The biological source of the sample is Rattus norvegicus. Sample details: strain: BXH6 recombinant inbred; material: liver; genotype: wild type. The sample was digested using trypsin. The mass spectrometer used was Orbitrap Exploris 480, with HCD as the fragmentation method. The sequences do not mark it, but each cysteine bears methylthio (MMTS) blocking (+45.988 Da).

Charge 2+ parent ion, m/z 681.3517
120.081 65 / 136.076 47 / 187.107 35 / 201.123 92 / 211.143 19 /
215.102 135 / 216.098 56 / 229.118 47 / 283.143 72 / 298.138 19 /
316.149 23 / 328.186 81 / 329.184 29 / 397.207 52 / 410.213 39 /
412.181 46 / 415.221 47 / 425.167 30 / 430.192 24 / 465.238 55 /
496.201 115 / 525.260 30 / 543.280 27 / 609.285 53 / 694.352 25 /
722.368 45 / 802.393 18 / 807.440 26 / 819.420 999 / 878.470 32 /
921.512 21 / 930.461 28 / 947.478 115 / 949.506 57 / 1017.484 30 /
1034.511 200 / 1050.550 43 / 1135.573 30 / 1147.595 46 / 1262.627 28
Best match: VDLSQPLIATCR
Certainty: 99%
Modified residues: only the fixed ones
Calculated mass: 1360.6843 Da
Error: +3.3 ppm
Matched intensity: 83%
Backbone bonds with an ion: 9 of 11
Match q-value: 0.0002
From protein: Thiosulfate sulfurtransferase (Tst, P24329)
Organism: Rattus norvegicus
Order taken from the database: T10-R12
Peak identities: y3 +TCR (425.167), y4 +A (496.201), y5 +I (609.285), y6 +L (722.368), y7 +P (819.420), y7^2+ (410.213), y8 +Q (947.478), y9 +S (1034.511), y10 +L (1147.595), y11 +D (1262.627), b2 +VD (215.102), b3 +L (328.186), b4 +S (415.221), b5 +Q (543.280), y7-NH3 (802.393), y8-NH3 (930.461), y8-H2O^2+ (465.238), y9-NH3 (1017.484), b4-H2O (397.207), a2 (187.107), internal-LS (201.123), internal-PL (211.143), internal-SQ (216.098), internal-DL (229.118), internal-DLS-H2O (298.138), internal-DLS (316.149), internal-LSQ (329.184)